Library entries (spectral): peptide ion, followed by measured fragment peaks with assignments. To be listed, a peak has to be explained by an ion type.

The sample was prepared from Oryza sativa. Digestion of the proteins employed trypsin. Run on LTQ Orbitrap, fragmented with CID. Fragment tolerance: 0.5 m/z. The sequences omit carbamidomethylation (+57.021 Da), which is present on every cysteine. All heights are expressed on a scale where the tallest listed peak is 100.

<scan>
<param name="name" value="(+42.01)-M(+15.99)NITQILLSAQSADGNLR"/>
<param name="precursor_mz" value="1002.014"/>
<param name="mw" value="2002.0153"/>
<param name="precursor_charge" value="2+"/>
<peak_mz>288.20 416.97 459.26 574.31 575.49 645.28 646.41 714.25 732.45 733.63 759.25 760.17 842.24 860.40 872.03 873.21 913.44 931.42 932.46 985.11 986.10 1018.33 1113.41 1131.52 1244.54 1245.63 1341.46 1357.55 1411.51 1586.83 1810.70 1828.68</peak_mz>
<rel_int>4 4 26 46 5 29 4 8 61 4 47 6 14 43 76 4 7 26 7 100 11 11 7 32 22 5 9 5 15 6 7 13</rel_int>
<label>"y2" "b3" "y4" "y5" "y5+i" "y6" "y6+i" "y7-18" "y7" "y7+i" "b6" "b6+i" "y8-18" "y8" "b7" "b7+i" "y9-18" "y9" "y9+i" "b8" "b8+i" "y10" "y11-18" "y11" "y12" "y12+i" "b12-17" "y13" "b13-18" "y15" "b17-18" "b17"</label>
</scan>
P(correct): 0.99

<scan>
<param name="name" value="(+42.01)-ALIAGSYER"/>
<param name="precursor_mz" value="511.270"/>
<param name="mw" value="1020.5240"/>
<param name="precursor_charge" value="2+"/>
<peak_mz>175.09 199.06 304.21 312.15 340.12 398.33 411.09 454.81 467.20 502.37 554.35 593.33 611.47 682.27 795.33</peak_mz>
<rel_int>3 2 7 2 29 2 64 3 10 18 12 14 100 61 8</rel_int>
<label>"y1" "a2" "y2" "a3" "b3" "y7^2" "b4" "y8^2" "y3" "prec-18^2" "y4" "y5-18" "y5" "y6" "y7"</label>
</scan>
P(correct): 0.99

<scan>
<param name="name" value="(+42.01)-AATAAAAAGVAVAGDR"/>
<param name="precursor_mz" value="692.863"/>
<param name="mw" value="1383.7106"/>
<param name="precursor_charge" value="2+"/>
<peak_mz>339.04 347.30 356.92 418.12 428.17 499.13 517.34 570.04 588.40 641.09 670.15 744.44 815.55 868.09 886.50 1038.26</peak_mz>
<rel_int>6 53 8 57 9 19 75 31 36 70 9 100 19 93 7 73</rel_int>
<label>"b4-18" "y3" "b4" "y4" "b5" "b6" "y5" "b7" "y6" "b8" "y7-17 or a9" "y8" "y9" "b11" "y10" "b13"</label>
</scan>
P(correct): 0.99

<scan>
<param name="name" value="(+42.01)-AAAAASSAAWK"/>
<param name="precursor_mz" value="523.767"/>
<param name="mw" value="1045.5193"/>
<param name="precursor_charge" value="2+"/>
<peak_mz>185.09 255.83 326.97 333.26 386.12 398.11 404.18 458.17 467.41 475.22 485.02 514.77 554.03 562.33 572.04 625.05 631.26 643.06 649.26 702.28 720.31 773.24 791.35 900.13</peak_mz>
<rel_int>7 32 63 62 3 63 37 14 9 36 47 47 26 45 11 24 6 17 84 7 85 10 51 100</rel_int>
<label>"b2" "b3" "b4" "y2" "y3-18" "b5" "y3" "y4-17 or y10-18^2" "y10^2" "y4" "b6" "prec-18^2" "b7-18" "y5" "b7" "b8-18" "y6-18" "b8" "y6" "y7-18" "y7" "y8-18" "y8" "b10"</label>
</scan>
P(correct): 0.99